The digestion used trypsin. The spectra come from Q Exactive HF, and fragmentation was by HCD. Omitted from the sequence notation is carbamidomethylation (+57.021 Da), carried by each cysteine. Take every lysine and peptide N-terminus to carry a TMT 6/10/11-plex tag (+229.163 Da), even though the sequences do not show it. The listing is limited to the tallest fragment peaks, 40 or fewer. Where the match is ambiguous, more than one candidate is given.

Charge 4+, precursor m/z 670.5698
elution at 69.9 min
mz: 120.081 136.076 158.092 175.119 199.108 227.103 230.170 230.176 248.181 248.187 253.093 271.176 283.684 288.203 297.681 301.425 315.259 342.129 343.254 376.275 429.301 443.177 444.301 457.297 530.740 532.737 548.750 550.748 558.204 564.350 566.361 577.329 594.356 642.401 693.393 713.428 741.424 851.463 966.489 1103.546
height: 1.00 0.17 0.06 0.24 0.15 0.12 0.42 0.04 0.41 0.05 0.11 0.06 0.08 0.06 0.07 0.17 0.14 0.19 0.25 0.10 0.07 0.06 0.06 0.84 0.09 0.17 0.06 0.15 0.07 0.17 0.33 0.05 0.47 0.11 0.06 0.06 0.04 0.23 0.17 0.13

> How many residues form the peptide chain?
The peptide is 20 residues long.

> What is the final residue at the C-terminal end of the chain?
Arginine (R)

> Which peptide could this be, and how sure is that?
INHFPEDTDYDHDSAEYLLR (99%)

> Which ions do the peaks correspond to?
immonium F = 120.08, immonium Y = 136.08, y(1)-NH3+ = 158.09, y(1)+ = 175.12, int. PE-CO = 199.11, int. PE = 227.10, cleaved tag = 230.17, int. DH = 253.09, y(2)-NH3+ = 271.18, y(2)+ = 288.20, b(3)++ = 297.68, a(1)+ = 315.26, int. PED = 342.13, b(1)+ = 343.25, a(2)+ = 429.30, int. PEDT = 443.18, b(2)+ = 457.30, int. PEDTD = 558.20, y(4)+ = 564.35, a(3)+ = 566.36, b(3)-NH3+ = 577.33, b(3)+ = 594.36, y(5)+ = 693.39, a(4)+ = 713.43, b(4)+ = 741.42, y(7)+ = 851.46, y(8)+ = 966.49, y(9)+ = 1103.55

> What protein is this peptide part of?
Voltage-dependent calcium channel gamma-8 subunit (Cacng8, Q8VHW2), residues 103 to 122.

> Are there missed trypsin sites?
Missed cleavages: none.

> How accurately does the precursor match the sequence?
The theoretical m/z is 670.5686, which gives an error of +1.8 ppm.

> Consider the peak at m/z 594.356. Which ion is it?
It is b(3)+ at m/z 594.356: the first 3 residues (INH), charge 1+.